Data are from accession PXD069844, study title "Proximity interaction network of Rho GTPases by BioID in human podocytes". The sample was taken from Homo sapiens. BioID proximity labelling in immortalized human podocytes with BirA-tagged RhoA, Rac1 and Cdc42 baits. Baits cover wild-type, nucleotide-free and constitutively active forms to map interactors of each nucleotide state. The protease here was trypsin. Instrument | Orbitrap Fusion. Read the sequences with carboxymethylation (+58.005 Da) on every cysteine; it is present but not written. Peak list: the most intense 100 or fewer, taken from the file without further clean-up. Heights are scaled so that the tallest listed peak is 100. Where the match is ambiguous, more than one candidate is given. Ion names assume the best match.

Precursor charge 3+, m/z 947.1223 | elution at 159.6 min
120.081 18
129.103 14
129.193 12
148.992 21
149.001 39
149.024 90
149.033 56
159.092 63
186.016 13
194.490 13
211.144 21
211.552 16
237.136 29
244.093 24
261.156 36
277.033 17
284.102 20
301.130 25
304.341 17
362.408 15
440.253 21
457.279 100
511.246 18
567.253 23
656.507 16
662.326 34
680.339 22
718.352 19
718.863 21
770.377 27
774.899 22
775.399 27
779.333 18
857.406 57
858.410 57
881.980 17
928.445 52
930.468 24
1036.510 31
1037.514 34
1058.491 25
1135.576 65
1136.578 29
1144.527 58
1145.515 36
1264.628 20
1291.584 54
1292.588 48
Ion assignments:
* 261.156 = y2
* 457.279 = y4
* 770.377 = y7
* 857.406 = y8
* 928.445 = y9
* 1144.527 = y11
* 1291.584 = y12
* 237.136 = b2
* 567.253 = b5
* 680.339 = b6
* 1036.510 = b9
* 1135.576 = b10
* 718.352 = b12^2
* 774.899 = b13^2
* 129.103 = y1-H2O
* 440.253 = y4-NH3
* 662.326 = b6-H2O
* 244.093 = int(NE)
* 301.130 = int(WN)
* 120.081 = imm F
* 159.092 = imm W
* 775.399 = b13^2+i
* 858.410 = y8+i
* 1037.514 = b9+i
* 1136.578 = b10+i
* 1292.588 = y12+i
ID: VHNESILDQVWNIFSEASN(-nh3)SEPVNK (moderate, 70%); alternatively other (very weak, 30%)